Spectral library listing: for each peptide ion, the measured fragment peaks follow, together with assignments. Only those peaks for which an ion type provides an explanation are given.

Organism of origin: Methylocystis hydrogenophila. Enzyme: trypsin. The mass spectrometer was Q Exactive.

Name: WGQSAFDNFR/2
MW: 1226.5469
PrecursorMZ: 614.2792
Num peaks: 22
101.071 289 imm Q
120.081 290 imm F
159.092 999 imm W
175.119 188 y1
186.087 39 int GQ
244.108 153 b2
322.187 61 y2
355.139 114 b3-NH3
372.167 117 b3
436.230 255 y3
442.171 83 b4-NH3
483.725 173 y8-H2O^2
551.257 217 y4
605.763 102 prec-NH3^2
698.326 395 y5
769.362 333 y6
856.394 608 y7
966.451 61 y8-H2O
967.432 99 y8-NH3
984.454 135 y8
1024.449 77 y9-NH3
1041.475 517 y9
Probability: 0.99

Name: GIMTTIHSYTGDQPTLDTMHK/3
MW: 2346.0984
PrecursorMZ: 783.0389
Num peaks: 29
171.113 218 b2
233.096 61 int MT
266.161 69 y2-H2O
284.172 174 y2
302.152 64 b3
471.739 393 y8^2
516.260 171 y4
526.764 68 y9-H2O^2
527.257 141 y9-NH3^2
631.287 210 y5
744.370 236 y6
754.392 78 b7
841.420 66 b8
845.418 238 y7
857.389 63 y15-NH3^2
865.895 85 y15^2
924.460 142 y8-H2O
942.471 999 y8
986.476 65 b9-H2O
1004.483 76 b9
1023.484 84 y18^2
1053.505 174 y9-NH3
1080.499 81 y19-NH3^2
1089.006 149 y19^2
1105.527 113 b10
1242.587 67 y11
1277.585 280 b12
1405.644 231 b13
1593.714 69 y14
Probability: 0.99